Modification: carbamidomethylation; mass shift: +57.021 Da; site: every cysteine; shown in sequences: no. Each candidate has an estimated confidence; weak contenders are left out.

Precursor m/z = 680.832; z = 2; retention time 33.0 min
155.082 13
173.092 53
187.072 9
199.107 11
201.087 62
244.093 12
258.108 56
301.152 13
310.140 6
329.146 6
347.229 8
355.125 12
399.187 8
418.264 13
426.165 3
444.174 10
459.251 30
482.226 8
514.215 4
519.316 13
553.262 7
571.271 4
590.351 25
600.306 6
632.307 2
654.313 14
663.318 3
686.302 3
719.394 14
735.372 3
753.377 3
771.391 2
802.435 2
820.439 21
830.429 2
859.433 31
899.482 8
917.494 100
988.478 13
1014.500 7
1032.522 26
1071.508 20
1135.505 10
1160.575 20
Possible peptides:
1. AEGADPTEATATVK (confidence 99%)
Mods: none
Formula: C56H93N15O24
Monoisotopic mass: 1359.6518 Da
Order taken from the database: A1-E2, T12-K14
Fragment ions: y9 (917.49) | b2 (201.09) | b3 (258.11) | a2 (173.09) | y9^2+ (459.25) | y10 (1032.52) | y6 (590.35) | y8 (820.44) | y12 (1160.58) | y7 (719.39) | y5 (519.32) | a4 (301.15) | y4 (418.26) | int(GAD) (244.09) | int(PT) (199.11) | b5 (444.17) | int(EG) (187.07) | y9-H2O (899.48) | int(PTEA) (399.19) | y3 (347.23) | b4 (329.15) | int(PTEATA) (571.27) | b5-H2O (426.17) | y8-H2O (802.44)

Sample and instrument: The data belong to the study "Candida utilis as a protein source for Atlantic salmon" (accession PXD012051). Sample: Salmo salar. Sample details: material: blood plasma. The digest was prepared with trypsin. Note that the instrument was Q Exactive.